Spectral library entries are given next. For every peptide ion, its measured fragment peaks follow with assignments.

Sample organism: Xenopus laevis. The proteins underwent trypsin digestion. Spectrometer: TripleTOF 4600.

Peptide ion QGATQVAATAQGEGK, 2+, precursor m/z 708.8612
1634.760|4%
1416.702|35%
1400.690|6%
1398.707|76%
1288.638|4% (y14)
1231.647|12% (y13)
1221.574|6%
1196.571|4% (b13-NH3)
1163.601|9%
1162.599|5%
1160.606|31% (y12)
1151.552|4%
1066.498|4%
1059.558|23% (y11)
1042.531|12% (y11-NH3)
1026.435|4%
934.512|4%
931.502|82% (y10)
913.397|4%
896.459|4%
881.476|3%
880.419|4%
832.424|100% (y9)
814.470|6%
810.449|7%
767.374|6%
761.390|45% (y8)
727.392|6% (b8)
690.343|43% (y7)
682.343|11%
673.313|7% (y7-NH3)
638.318|16% (b7-H2O)
621.274|9%
589.307|16% (y6)
585.294|9% (b6)
568.274|20% (b6-NH3)
567.296|9% (b6-H2O)
524.280|8%
518.258|14% (y5)
511.239|10%
501.244|13% (y5-NH3)
469.208|18% (b5-NH3)
468.233|7% (b5-H2O)
453.231|11%
451.186|17%
418.220|8%
390.203|29% (y4)
358.169|8% (b4)
341.145|26% (b4-NH3)
329.178|11%
323.136|33%
296.143|9%
283.137|11%
257.126|12% (b3)
240.097|15% (b3-NH3)
239.110|10% (b3-H2O)
230.113|15%
212.107|13%
204.134|15% (y2)
Reliability: 99%

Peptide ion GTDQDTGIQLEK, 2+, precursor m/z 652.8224
1304.637|10% (precursor)
1303.699|18%
1286.636|25%
1268.621|12%
1158.546|5%
1146.574|5%
1146.563|24% (y10)
1129.561|6%
1129.529|9% (y10-NH3)
1111.544|13%
1031.541|22% (y9)
1029.488|5% (b10)
1014.525|21%
1013.506|8%
995.428|9%
903.483|100% (y8)
885.472|18% (y8-H2O)
788.456|68% (y7)
770.390|16%
739.374|12%
687.405|62% (y6)
640.229|7%
630.394|15%
628.334|7%
626.294|7%
618.239|6% (b6)
610.325|5%
600.262|8%
517.300|42% (y4)
516.262|5%
513.302|6%
500.274|27% (y4-NH3)
499.293|17% (y4-H2O)
499.174|6%
482.158|10%
468.238|5%
464.146|6%
460.170|6% (internal TDQD)
443.150|6%
425.128|6%
402.164|8% (b4)
400.222|10% (internal TGIQ)
389.240|36% (y3)
385.147|13%
384.153|6% (b4-H2O)
367.129|6%
359.121|12% (internal DQD)
353.179|6%
342.095|11%
328.124|6%
324.100|5%
299.174|12% (internal GIQ)
291.130|11%
282.099|6%
276.156|14% (y2)
274.103|10% (b3)
273.118|6%
258.144|17% (y2-H2O)
256.094|28% (b3-H2O)
244.092|23% (internal DQ)
242.149|5% (internal IQ)
240.132|6%
227.064|5%
217.085|5% (internal TD)
Reliability: 99%

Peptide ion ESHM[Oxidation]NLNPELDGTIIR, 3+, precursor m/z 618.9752
1836.928|8%
1237.589|6%
1094.559|6%
1068.437|9% (b9)
1067.486|11%
1034.478|5%
1013.577|60%
1013.567|60% (y9)
1005.484|6%
995.572|20%
977.552|14%
967.392|6%
939.408|8% (b8)
926.456|5%
916.511|29% (y8)
898.507|24% (y8-H2O)
842.352|72% (b7)
827.350|7%
824.338|29% (b7-H2O)
815.373|6%
807.347|20%
787.476|100% (y7)
778.351|17% (b7-CH4SO)
769.450|13% (y7-H2O)
763.384|5%
762.234|6%
760.375|15%
753.440|5%
744.309|7%
728.310|36% (b6)
713.308|9%
712.235|5%
710.302|13% (b6-H2O)
699.373|5%
674.385|87% (y6)
665.292|7%
664.336|11%
646.344|9%
636.313|6%
630.303|6%
615.216|9% (b5)
610.252|5%
597.211|34% (b5-H2O)
577.251|5%
562.283|6%
559.358|76% (y5)
535.223|6%
512.220|6%
489.271|9%
455.203|12%
430.190|6%
422.189|8%
421.684|7% (b7 2+)
419.200|6%
401.285|9% (y3)
387.190|8% (internal LDGT)
367.188|5%
341.188|15%
336.135|7% (b3-H2O)
318.114|8%
310.166|5%
294.172|6%
271.174|8% (y2-NH3)
227.106|15% (internal PE)
Reliability: 99%

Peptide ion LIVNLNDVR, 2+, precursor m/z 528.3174
1055.674|8%
952.523|1%
942.556|6% (y8)
939.545|1%
924.495|2%
857.470|2%
850.442|1%
840.435|6%
829.471|4%
829.461|100% (y7)
827.429|2%
826.446|1%
812.423|3% (y7-NH3)
741.357|2%
730.394|42% (y6)
715.430|2%
713.360|4% (y6-NH3)
616.353|14% (y5)
580.258|2%
503.264|11% (y4)
486.228|3% (y4-NH3)
457.219|2%
412.301|3%
408.168|2%
389.215|3% (y3)
326.245|3% (b3)
283.148|8%
274.188|24% (y2)
257.162|2% (y2-NH3)
227.175|16% (b2)
214.121|4% (internal VN)
Reliability: 99%

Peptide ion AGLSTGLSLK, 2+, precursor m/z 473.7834
1228.708|1%
1081.572|3%
946.575|12%
928.570|6%
891.436|2%
886.431|1%
875.529|25% (y9)
858.538|1%
857.504|5% (y9-H2O)
839.507|2%
818.517|7%
818.507|13% (y8)
801.502|1%
800.454|1% (b9)
782.487|6%
782.450|1% (b9-H2O)
772.408|2%
715.405|2%
705.422|100% (y7)
688.386|2% (y7-NH3)
687.406|9% (y7-H2O)
669.399|14%
669.397|4%
652.371|11%
651.363|2%
628.365|2%
618.387|55% (y6)
517.344|14% (y5)
456.286|7%
455.777|5%
442.298|3% (y4-H2O)
428.212|3%
427.245|3%
411.215|3%
401.241|3% (y8-NH3 2+)
393.218|4%
347.228|16% (y3)
341.184|6%
329.185|4% (b4)
260.203|4% (y2)
258.157|4%
242.150|7% (b3)
240.136|4%
Reliability: 99%

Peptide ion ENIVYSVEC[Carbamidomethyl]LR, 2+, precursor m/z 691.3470
1530.709|3%
1289.585|2%
1272.587|2%
1263.616|2%
1239.650|3%
1184.657|2%
1138.603|13% (y9)
1119.621|2%
1109.564|2%
1091.562|2%
1087.413|5%
1070.411|2%
1025.523|59% (y8)
1010.501|2%
995.482|2%
972.479|3%
947.983|2%
940.401|3%
926.448|100% (y7)
914.527|2%
912.385|2%
909.463|4%
908.429|2% (y7-H2O)
859.496|5%
836.445|2%
831.431|2%
825.439|2%
801.371|2%
763.383|54% (y6)
745.374|3% (y6-H2O)
730.443|6%
706.326|3%
676.350|15% (y5)
643.409|4%
628.305|3%
577.288|11% (y4)
525.217|3%
510.268|4%
492.227|3%
484.201|3%
456.250|6% (b4)
448.232|10% (y3)
438.234|6% (b4-H2O)
431.210|5% (y3-NH3)
414.181|3%
412.203|2%
410.249|3%
402.188|2%
398.143|6%
393.209|6%
357.176|29% (b3)
339.167|18% (b3-H2O)
332.148|5%
312.173|7%
311.179|10%
294.151|5%
283.122|4%
246.114|5%
244.091|40% (b2)
227.069|4% (b2-NH3)
226.081|10% (b2-H2O)
216.097|6% (a2)
215.141|4%
Reliability: 99%